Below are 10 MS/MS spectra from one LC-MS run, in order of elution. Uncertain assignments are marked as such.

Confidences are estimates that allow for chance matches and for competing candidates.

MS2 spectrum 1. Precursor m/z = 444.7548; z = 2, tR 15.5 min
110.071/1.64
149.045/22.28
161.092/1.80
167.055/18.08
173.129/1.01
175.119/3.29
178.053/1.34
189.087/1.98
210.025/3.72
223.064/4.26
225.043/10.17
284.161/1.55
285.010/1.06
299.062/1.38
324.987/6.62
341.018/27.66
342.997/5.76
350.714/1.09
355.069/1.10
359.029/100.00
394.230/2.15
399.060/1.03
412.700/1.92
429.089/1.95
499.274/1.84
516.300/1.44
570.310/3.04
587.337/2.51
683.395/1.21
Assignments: 161.092 a2, 175.119 y1, 189.087 b2, 284.161 b3-18, 350.714 y7^2, 394.230 y8^2, 499.274 y5-17, 516.300 y5, 570.310 y6-17, 587.337 y6, 683.395 y7-17
Likeliest peptide: TSLAGAGRR
How sure: 0.90
Could also be: none

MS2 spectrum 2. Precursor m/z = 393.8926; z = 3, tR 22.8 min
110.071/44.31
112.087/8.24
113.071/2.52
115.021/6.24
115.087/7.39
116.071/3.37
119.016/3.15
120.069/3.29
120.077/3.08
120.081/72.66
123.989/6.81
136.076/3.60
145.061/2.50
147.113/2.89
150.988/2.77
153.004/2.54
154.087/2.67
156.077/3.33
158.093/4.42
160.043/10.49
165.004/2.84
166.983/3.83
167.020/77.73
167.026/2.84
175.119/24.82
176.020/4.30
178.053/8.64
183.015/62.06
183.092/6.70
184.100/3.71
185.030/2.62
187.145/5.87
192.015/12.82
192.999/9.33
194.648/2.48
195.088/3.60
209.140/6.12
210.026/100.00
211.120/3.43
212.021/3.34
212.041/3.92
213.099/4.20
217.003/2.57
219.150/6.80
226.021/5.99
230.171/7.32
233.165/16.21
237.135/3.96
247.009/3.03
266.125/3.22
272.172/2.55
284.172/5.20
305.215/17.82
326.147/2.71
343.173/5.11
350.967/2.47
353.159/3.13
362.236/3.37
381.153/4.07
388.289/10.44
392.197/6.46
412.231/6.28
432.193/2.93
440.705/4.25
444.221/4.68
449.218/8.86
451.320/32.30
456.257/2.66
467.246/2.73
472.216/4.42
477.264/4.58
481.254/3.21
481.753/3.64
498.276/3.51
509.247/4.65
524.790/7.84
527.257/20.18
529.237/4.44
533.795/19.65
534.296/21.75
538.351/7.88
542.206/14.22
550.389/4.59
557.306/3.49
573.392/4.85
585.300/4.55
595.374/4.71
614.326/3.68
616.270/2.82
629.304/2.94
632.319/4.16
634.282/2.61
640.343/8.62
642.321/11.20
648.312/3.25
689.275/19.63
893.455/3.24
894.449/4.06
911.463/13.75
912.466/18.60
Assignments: 112.087 Imm-R-17, 305.215 whole tag, 451.320 y1, 456.257 b4, 498.276 y6^2, 524.790 y7-18^2, 533.795 y7^2, 534.296 y7^2+i, 538.351 y2, 557.306 a5, 585.300 b5, 595.374 y3, 614.326 a6, 642.321 b6
Likeliest peptide: IARDEGSK(tmtpro)
How sure: 0.85
Could also be: none

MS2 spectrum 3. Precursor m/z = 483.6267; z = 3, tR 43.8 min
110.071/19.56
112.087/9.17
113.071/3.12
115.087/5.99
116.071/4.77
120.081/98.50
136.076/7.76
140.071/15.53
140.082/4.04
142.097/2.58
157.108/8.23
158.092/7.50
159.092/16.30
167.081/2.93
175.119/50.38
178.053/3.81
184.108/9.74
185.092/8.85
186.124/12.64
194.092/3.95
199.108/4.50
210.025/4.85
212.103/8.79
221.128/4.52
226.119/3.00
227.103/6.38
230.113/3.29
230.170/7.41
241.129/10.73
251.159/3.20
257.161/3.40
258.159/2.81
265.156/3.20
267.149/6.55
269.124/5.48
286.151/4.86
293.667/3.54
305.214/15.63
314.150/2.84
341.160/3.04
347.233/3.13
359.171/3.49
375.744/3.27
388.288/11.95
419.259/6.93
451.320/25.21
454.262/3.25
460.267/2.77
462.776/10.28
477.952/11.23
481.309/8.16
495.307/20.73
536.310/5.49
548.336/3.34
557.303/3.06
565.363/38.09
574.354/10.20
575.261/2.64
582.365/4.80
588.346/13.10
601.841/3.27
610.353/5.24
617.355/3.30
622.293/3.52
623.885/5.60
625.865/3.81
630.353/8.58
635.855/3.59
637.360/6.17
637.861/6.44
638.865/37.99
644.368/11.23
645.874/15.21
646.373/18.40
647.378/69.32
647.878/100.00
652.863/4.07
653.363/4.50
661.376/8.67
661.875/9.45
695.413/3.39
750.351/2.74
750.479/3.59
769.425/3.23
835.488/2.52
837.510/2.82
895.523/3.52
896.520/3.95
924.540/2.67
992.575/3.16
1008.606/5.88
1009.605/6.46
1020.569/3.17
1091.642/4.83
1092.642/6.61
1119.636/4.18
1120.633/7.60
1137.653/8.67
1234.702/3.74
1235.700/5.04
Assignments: 112.087 Imm-R-17, 157.108 y1-18, 158.092 y1-17, 159.092 Imm-W, 175.119 y1, 257.161 y2-17, 258.159 a2, 269.124 b2-17, 286.151 b2, 305.214 whole tag, 460.267 y3, 477.952 precursor-17^3, 495.307 b6^2, 557.303 b5, 582.365 y7^2, 588.346 b7^2
Likeliest peptide: REITGK(tmtpro)WVR
How sure: 0.60
Could also be: none

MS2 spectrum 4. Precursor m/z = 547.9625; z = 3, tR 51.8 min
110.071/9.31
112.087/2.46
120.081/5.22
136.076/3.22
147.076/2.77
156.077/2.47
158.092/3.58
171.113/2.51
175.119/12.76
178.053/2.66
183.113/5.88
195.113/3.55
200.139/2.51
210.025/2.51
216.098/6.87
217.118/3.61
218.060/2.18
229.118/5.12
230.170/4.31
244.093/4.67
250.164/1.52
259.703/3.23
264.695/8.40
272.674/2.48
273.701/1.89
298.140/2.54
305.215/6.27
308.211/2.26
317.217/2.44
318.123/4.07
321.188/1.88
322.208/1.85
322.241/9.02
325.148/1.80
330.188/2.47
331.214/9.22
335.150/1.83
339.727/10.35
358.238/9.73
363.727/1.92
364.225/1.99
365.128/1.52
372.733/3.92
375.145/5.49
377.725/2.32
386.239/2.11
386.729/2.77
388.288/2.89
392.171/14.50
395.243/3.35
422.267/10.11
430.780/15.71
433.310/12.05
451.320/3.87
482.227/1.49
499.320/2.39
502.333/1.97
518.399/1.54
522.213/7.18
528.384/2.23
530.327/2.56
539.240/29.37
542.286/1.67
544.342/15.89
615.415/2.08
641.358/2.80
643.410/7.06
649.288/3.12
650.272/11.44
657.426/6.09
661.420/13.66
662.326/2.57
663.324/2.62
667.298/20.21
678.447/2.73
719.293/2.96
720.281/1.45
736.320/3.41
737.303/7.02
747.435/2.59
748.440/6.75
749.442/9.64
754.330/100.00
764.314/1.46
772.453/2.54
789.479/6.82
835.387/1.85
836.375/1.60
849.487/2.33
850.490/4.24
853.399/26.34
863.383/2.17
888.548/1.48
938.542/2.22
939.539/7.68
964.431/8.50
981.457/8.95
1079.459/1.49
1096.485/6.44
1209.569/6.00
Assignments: 112.087 Imm-R-17, 120.081 Imm-F, 158.092 y1-17, 175.119 y1, 216.098 int SQ, 218.060 int GC(cam), 229.118 int LD, 244.093 int DQ, 264.695 b2-18^2, 273.701 b2^2, 305.215 whole tag, 318.123 y2-17, 322.208 b3-18^2, 331.214 b3^2, 335.150 y2, 365.128 int FGC(cam), 375.145 y3-17, 386.239 b4-18^2, 386.729 b4-17^2, 392.171 y3, 395.243 b4^2, 433.310 b1, 482.227 y8-18^2, 518.399 a2, 522.213 y4-17, 528.384 b2-18, 539.240 y4, 542.286 precursor-17^3, 643.410 b3-18, 650.272 y5-17, 661.420 b3, 667.298 y5, 736.320 y6-18, 737.303 y6-17, 754.330 y6, 772.453 b4-17, 789.479 b4, 835.387 y7-18, 836.375 y7-17, 853.399 y7, 888.548 b5, 964.431 y8-17, 981.457 y8, 1079.459 y9-17, 1096.485 y9, 1209.569 y10
Likeliest peptide: (tmtpro)-KLDQVSQFGC(cam)R
How sure: 0.99
Could also be: none

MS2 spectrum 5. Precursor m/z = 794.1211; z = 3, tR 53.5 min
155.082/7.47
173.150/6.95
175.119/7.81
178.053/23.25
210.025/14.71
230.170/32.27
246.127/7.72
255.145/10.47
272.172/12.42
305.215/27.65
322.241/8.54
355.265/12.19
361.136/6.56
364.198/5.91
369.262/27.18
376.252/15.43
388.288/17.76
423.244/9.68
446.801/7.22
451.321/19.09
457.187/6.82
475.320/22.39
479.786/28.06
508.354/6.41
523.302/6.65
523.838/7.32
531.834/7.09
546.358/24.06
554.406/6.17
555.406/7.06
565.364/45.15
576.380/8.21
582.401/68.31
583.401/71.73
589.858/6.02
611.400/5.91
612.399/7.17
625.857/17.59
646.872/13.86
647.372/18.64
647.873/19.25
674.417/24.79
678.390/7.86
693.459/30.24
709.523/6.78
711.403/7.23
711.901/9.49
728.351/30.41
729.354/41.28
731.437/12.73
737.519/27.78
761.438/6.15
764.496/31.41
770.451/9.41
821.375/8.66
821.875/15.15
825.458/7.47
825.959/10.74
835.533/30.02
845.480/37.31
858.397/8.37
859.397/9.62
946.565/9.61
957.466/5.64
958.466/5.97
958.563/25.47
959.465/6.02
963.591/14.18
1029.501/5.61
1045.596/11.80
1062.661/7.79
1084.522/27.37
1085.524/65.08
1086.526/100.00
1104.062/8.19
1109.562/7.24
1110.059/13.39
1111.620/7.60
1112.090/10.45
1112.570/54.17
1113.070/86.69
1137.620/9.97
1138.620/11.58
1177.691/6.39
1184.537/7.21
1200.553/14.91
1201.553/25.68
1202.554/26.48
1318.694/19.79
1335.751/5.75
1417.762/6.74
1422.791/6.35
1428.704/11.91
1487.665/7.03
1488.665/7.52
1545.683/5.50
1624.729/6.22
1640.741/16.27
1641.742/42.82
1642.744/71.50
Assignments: 305.215 whole tag, 376.252 b1, 451.321 y1, 523.302 y7^2, 1045.596 y7
Likeliest peptide: (tmtpro)-AAPM(ox)LVARFGHGSAELK(tmtpro) selected as M+1
How sure: 0.35
Could also be: none

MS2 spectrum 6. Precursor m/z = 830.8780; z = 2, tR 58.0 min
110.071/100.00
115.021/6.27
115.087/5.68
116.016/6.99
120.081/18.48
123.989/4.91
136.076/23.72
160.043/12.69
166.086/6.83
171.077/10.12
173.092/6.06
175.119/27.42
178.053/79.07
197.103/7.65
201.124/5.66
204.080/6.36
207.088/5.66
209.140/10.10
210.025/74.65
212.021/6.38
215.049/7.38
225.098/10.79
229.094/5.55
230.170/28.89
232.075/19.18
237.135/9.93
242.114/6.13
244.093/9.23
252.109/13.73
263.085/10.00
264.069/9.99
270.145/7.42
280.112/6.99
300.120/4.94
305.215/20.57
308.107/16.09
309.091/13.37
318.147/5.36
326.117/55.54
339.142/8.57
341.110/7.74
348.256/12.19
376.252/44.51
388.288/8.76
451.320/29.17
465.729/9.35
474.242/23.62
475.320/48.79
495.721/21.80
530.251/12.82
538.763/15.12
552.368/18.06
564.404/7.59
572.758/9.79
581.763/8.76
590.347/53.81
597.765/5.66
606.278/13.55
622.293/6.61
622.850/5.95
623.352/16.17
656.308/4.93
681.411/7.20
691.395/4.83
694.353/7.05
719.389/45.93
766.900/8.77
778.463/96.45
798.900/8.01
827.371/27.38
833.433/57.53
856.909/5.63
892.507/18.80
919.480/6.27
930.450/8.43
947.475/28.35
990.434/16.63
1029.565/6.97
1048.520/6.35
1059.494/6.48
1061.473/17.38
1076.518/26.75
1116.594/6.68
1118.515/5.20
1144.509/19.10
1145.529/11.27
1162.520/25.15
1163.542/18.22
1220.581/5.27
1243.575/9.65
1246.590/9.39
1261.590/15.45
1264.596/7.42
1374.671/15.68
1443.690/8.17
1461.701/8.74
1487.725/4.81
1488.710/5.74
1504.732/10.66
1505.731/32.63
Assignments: 120.081 Imm-F, 166.086 y1, 305.215 whole tag, 308.107 y2-18, 326.117 y2, 348.256 a1, 376.252 b1, 475.320 b2, 590.347 b3, 691.395 a4, 719.389 b4, 833.433 b5, 919.480 a6, 930.450 b6-17, 947.475 b6, 1048.520 a7, 1059.494 b7-17, 1076.518 b7, 1163.542 b8, 1246.590 b9-18, 1264.596 b9
Likeliest peptide: (tmtpro)-AVDENNESTAC(cam)F
How sure: 0.99
Could also be: none

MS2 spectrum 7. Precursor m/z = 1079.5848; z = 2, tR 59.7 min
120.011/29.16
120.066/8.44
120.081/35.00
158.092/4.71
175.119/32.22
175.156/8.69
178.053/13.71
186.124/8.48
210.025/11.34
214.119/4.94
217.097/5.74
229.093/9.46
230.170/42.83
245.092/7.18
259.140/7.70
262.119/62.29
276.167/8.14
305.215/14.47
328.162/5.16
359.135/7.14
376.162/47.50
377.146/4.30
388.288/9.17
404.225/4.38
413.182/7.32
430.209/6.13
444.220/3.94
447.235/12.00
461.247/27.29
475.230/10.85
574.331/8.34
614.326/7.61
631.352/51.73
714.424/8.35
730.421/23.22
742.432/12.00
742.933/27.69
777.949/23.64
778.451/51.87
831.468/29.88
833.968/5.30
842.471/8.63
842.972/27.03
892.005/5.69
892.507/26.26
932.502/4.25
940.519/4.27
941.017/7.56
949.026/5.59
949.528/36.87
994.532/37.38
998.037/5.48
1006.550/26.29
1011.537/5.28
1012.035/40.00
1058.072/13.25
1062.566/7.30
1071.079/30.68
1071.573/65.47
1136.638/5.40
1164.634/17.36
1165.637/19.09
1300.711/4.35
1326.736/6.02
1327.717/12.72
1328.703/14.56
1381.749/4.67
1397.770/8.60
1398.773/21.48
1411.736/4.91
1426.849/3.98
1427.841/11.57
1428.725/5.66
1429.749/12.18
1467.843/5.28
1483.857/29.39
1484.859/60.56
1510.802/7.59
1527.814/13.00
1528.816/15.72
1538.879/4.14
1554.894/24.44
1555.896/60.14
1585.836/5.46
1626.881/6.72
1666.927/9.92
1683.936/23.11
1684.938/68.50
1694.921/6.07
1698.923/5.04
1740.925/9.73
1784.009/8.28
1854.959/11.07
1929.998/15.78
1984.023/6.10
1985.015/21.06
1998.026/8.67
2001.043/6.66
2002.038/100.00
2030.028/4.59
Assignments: 120.081 Imm-F, 158.092 y1-17, 175.119 y1, 245.092 b2-17, 259.140 y2-17, 262.119 b2, 276.167 y2, 305.215 whole tag, 328.162 int NNV, 359.135 b3-17, 376.162 b3, 404.225 y3, 444.220 y4-17, 447.235 a4, 461.247 y4, 475.230 b4, 574.331 y5, 614.326 y6-17, 631.352 y6, 730.421 y7, 742.432 y11^2, 777.949 y12^2, 831.468 y8, 842.471 y13^2, 892.005 y14^2, 940.519 y15-17^2, 941.017 y15-17^2+i, 949.026 y15^2, 994.532 y9, 1071.079 precursor-17^2, 1071.573 precursor-17^2+i, 1136.638 a8, 1164.634 b8, 1165.637 b8+i, 1483.857 y11, 1527.814 b11, 1528.816 b11+i, 1554.894 y12, 1683.936 y13
Likeliest peptide: FNNVEAGK(tmtpro)YTVGLGQTR
How sure: 0.99
Could also be: none

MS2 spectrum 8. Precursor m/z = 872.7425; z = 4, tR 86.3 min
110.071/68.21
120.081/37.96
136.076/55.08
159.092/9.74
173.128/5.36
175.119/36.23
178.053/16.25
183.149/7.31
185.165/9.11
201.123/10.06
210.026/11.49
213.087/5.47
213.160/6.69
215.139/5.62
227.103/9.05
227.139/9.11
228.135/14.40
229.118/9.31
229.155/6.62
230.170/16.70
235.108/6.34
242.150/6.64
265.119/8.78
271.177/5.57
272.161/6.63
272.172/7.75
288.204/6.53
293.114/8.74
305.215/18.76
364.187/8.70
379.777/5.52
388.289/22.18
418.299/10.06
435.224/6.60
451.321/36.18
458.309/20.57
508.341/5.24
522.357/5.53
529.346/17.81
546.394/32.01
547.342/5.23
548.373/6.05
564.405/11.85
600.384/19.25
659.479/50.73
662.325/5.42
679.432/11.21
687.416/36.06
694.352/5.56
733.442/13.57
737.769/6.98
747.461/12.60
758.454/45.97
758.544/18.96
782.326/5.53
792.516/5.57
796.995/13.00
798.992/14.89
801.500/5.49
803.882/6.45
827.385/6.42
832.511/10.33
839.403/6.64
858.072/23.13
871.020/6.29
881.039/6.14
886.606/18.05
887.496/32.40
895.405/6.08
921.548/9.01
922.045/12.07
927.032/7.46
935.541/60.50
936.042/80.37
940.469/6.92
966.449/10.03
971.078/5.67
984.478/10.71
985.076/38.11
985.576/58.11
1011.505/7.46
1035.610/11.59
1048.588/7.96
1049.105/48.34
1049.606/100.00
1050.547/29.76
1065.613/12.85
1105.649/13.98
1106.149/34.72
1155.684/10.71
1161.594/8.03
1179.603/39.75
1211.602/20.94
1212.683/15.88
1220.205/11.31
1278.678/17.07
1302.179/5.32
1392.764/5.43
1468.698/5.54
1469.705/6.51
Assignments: 136.076 Imm-Y, 175.119 y1, 185.165 int IV-28, 201.123 int EV-28, 213.160 int IV, 228.135 int VQ, 229.118 int EV, 242.150 int QL, 265.119 int EY-28, 271.177 y2-17, 288.204 y2, 293.114 int EY, 305.215 whole tag, 379.777 b4^2, 458.309 y4, 529.346 y5, 546.394 b2, 600.384 y6, 659.479 b3, 687.416 y7, 758.454 y8, 758.544 b4, 798.992 b11^2, 871.020 b13^2, 886.606 b5, 887.496 y9, 927.032 b14-17^2, 935.541 b14^2, 936.042 b14^2+i, 985.076 b15^2, 985.576 b15^2+i, 1049.105 b16^2, 1049.606 b16^2+i, 1105.649 b17^2, 1106.149 b17^2+i, 1161.594 y11-18, 1179.603 y11, 1278.678 y12, 1392.764 b22-17^2
Likeliest peptide: K(tmtpro)LIVQPNTRLEGSEVQLVEYEASAAGLIR
How sure: 0.65
Could also be: (tmtpro)-KLIVQPNTRLEGSEVQLVEYEASAAGLIR, 0.30
Too few site-determining ions to place the modification firmly.

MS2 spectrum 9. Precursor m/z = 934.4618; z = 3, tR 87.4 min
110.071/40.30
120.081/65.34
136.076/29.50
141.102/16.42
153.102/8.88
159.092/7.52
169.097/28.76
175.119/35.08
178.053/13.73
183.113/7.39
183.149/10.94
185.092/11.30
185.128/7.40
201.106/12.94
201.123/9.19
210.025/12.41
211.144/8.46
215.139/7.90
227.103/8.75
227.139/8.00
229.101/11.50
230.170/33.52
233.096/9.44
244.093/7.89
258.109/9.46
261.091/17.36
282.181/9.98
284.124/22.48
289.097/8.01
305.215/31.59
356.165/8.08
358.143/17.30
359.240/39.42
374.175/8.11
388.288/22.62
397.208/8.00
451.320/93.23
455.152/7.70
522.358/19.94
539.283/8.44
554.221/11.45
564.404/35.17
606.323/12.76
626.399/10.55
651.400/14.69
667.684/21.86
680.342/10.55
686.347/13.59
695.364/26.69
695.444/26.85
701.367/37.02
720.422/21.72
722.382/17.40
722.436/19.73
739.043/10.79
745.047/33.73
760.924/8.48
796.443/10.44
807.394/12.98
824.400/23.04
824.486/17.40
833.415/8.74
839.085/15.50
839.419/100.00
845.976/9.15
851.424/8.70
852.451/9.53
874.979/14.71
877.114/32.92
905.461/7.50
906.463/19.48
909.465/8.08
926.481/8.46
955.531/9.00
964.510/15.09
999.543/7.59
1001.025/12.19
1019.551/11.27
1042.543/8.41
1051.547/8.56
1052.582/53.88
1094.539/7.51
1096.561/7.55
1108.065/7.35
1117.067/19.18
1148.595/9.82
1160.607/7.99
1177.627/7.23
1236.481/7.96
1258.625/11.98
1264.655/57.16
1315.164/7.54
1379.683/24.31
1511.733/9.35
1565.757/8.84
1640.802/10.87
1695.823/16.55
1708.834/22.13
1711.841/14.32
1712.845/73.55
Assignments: 233.096 a2, 261.091 b2, 305.215 whole tag, 356.165 b3-18, 374.175 b3, 451.320 y1, 564.404 y2, 695.444 y3, 824.486 y4, 955.531 y5, 1052.582 y6, 1236.481 b12
Likeliest peptide: EMLAGC(cam)GAGTC(cam)QVIVTTPMEMLK(tmtpro)
How sure: 0.90
Could also be: none

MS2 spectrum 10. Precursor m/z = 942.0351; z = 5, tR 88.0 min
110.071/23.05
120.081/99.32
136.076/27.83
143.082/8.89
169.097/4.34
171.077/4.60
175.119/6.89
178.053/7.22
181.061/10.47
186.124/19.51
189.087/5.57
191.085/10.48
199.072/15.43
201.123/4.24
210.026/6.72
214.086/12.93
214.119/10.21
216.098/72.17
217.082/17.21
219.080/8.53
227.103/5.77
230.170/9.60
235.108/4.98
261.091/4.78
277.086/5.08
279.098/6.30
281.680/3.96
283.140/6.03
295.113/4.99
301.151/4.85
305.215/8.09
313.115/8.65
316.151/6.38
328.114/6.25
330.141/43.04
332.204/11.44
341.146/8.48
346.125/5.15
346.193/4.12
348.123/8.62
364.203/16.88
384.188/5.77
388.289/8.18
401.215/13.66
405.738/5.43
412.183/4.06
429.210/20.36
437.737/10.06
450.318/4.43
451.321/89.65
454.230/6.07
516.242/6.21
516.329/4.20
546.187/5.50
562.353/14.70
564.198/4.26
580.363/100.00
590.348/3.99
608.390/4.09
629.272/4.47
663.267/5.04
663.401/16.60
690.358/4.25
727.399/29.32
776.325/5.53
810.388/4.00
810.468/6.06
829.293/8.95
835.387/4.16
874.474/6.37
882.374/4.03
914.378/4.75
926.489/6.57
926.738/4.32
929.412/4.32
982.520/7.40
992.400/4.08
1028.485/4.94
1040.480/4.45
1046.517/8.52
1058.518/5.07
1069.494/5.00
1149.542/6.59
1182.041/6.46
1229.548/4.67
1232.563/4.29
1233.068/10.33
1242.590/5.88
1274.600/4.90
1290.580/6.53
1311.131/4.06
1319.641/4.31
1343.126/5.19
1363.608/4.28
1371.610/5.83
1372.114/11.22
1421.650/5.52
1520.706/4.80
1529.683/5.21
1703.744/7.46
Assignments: 110.071 Imm-H, 120.081 Imm-F, 136.076 Imm-Y, 186.124 int NV-28, 189.087 int ES-28, 191.085 int SM-28, 199.072 b2-17, 214.119 int NV, 216.098 b2, 217.082 int ES, 219.080 int SM, 227.103 int PE, 261.091 int ME, 277.086 int M(ox)E, 279.098 int YD, 281.680 y2-18^2, 283.140 int NVS-18, 295.113 int FM(ox), 301.151 int NVS, 305.215 whole tag, 313.115 b3-17, 316.151 int SEV, 328.114 int ESE-18, 330.141 b3, 332.204 y3-64^2, 341.146 int PEN, 346.125 int ESE, 348.123 int SME, 364.203 y3^2, 401.215 a4, 405.738 y4-64^2, 412.183 b4-17, 429.210 b4, 437.737 y4^2, 451.321 y1, 454.230 int PENI, 516.242 b5, 562.353 y2-18, 580.363 y2, 629.272 b6-18, 663.401 y3-64, 690.358 int PENIVH, 727.399 y3, 776.325 b7, 810.468 y4-64, 874.474 y4, 982.520 y6-64, 992.400 b9, 1046.517 y6, 1319.641 y8
Likeliest peptide: SQNVSMESEVYDTPENIVHGSGSQLFDHVAEC(cam)LGDFM(ox)EK(tmtpro)
How sure: 0.90
Could also be: none

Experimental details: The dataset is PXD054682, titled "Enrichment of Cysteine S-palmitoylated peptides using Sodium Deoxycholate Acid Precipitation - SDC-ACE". Species listed for the study: Acyrthosiphon pisum and Mus musculus. Carbonate membrane enrichment, NEM blocking of free cysteines, Lys-C/trypsin digestion, TMTpro labelling, SDC acid precipitation, DTT de-palmitoylation and iodoacetamide alkylation, high-pH RP fractionation into 20 fractions; nanoLC C18, Orbitrap Exploris 480, HCD. The sample: material: tissue membrane protein fraction (pooled TMT mix of six tissues); tmt channels: kidney, heart, brain, liver, brown adipose tissue, white adipose tissue (2 replicates each), tissue mixture; extract: SDC-ACE enriched de-palmitoylated peptides; method: TMTpro labelling, high pH RP fractionation, Orbitrap Exploris 480, HCD; fraction: high pH fraction 05. The proteins underwent trypsin digestion. Which fragmentation method? HCD.